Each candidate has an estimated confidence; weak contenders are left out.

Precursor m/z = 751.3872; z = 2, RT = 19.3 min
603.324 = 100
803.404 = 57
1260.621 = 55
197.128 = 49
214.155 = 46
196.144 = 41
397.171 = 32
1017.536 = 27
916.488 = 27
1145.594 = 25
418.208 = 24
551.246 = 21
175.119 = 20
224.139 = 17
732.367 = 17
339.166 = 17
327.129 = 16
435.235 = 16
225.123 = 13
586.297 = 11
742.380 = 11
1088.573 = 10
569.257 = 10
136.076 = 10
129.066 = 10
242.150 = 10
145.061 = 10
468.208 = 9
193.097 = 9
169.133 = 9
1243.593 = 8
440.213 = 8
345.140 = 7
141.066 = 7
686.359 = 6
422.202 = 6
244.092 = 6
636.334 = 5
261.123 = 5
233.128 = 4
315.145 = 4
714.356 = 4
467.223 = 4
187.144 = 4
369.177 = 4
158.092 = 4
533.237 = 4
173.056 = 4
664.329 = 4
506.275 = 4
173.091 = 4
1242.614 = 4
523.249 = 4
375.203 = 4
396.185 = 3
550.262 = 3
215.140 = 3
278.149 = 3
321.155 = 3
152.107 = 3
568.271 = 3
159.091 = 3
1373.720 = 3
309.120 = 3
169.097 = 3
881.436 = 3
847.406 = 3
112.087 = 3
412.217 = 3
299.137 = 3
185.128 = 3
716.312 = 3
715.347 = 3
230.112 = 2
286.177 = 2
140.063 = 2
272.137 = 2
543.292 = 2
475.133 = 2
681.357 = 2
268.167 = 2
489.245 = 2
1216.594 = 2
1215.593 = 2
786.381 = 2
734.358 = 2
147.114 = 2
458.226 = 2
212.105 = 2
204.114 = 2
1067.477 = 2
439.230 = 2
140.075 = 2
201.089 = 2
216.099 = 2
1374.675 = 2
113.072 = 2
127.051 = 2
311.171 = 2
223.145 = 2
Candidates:
1. QLN(+0.98)GATIAEPAPYR: 0.98
Monoisotopic mass: 1500.7573 Da; Error: +1.7 ppm; Intensity explained: 78%; Bond coverage: 11 of 13; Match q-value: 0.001; Residues whose order the peaks leave open: Q1-L2, P12-Y13
Interpreted peaks: 112.09 (imm R-NH3) | 129.07 (internal-GA) | 136.08 (imm Y) | 145.06 (internal-N(+0.98)G-CO) | 158.09 (y1-NH3) | 169.10 (internal-PA) | 173.06 (internal-N(+0.98)G) | 173.09 (internal-AT) | 175.12 (y1) | 185.13 (internal-IA) | 187.14 (internal-TI-CO) | 197.13 (internal-TI-H2O) | 201.09 (internal-AE) | 212.11 (internal-GAT-H2O) | 214.16 (a2) | 215.14 (internal-TI) | 224.14 (b2-H2O) | 225.12 (b2-NH3) | 230.11 (internal-GAT) | 233.13 (internal-PY-CO) | 242.15 (b2) | 244.09 (internal-N(+0.98)GA) | 261.12 (internal-PY) | 268.17 (internal-ATI-H2O) | 286.18 (internal-ATI) | 321.16 (y2-NH3) | 339.17 (b3-H2O) | 345.14 (internal-N(+0.98)GAT) | 369.18 (internal-AEPA) | 396.19 (b4-H2O) | 397.17 (b4-NH3) | 418.21 (y3-NH3) | 435.24 (y3) | 467.22 (b5-H2O) | 468.21 (b5-NH3) | 489.25 (y4-NH3) | 506.28 (y4) | 568.27 (b6-H2O) | 569.26 (b6-NH3) | 586.30 (y5-NH3) | 603.32 (y5) | 681.36 (b7-H2O) | 714.36 (y6-H2O) | 715.35 (y6-NH3) | 732.37 (y6) | 742.38 (precursor-H2O²⁺) | 786.38 (y7-NH3) | 803.40 (y7) | 881.44 (b9-H2O) | 916.49 (y8) | 1017.54 (y9) | 1088.57 (y10) | 1145.59 (y11) | 1242.61 (y12-H2O) | 1243.59 (y12-NH3) | 1260.62 (y12)

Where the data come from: Protease: trypsin. The fragments were produced by HCD.